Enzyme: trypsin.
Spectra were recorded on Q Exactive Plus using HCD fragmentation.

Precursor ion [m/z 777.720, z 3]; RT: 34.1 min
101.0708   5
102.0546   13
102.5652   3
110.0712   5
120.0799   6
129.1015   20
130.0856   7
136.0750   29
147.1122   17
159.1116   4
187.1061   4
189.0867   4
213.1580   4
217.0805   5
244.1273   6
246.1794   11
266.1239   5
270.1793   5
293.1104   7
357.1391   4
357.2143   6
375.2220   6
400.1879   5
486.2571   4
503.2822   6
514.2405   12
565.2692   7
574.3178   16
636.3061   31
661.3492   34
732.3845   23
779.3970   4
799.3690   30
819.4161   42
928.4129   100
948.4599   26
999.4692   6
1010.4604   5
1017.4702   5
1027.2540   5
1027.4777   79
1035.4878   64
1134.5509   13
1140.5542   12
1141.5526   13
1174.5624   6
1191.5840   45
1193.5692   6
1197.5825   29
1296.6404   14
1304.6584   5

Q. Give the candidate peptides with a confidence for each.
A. HQLADAYEVLGVSESASAQEVK (99%)

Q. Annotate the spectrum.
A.
- y1, 147.11
- y2, 246.18
- y3, 375.22
- y4, 503.28
- y5, 574.32
- y6, 661.35
- y7, 732.38
- y8, 819.42
- y9, 948.46
- y10, 1035.49
- y11, 1134.55
- y12, 1191.58
- y13, 1304.66
- b2, 266.12
- b5, 565.27
- b6, 636.31
- b7, 799.37
- b7++, 400.19
- b8, 928.41
- b9, 1027.48
- b9++, 514.24
- b10, 1140.55
- b11, 1197.58
- b12, 1296.64
- y1-H2O, 129.10
- y1-NH3, 130.09
- y3-H2O, 357.21
- y4-NH3, 486.26
- y10-H2O, 1017.47
- y12-NH3, 1174.56
- b9-NH3, 1010.46
- int. VS-CO, 159.11
- int. VS, 187.11
- int. SE-CO, 189.09
- int. VL, 213.16
- int. SE, 217.08
- int. GVS, 244.13
- int. VLG, 270.18
- int. YE, 293.11
- imm Q, 101.07
- imm E, 102.05
- imm H, 110.07
- imm Y, 136.08
- b10 M+1, 1141.55

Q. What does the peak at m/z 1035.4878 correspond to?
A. The m/z 1035.4878 peak is y10, meaning the last 10 residues (SESASAQEVK), charge 1+.

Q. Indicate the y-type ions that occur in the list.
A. y1, y2, y3, y4, y5, y6, y7, y8, y9, y10, y11, y12 and y13.

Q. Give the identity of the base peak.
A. For m/z 928.4129, the assignment is b8: the first 8 residues (HQLADAYE), charge 1+.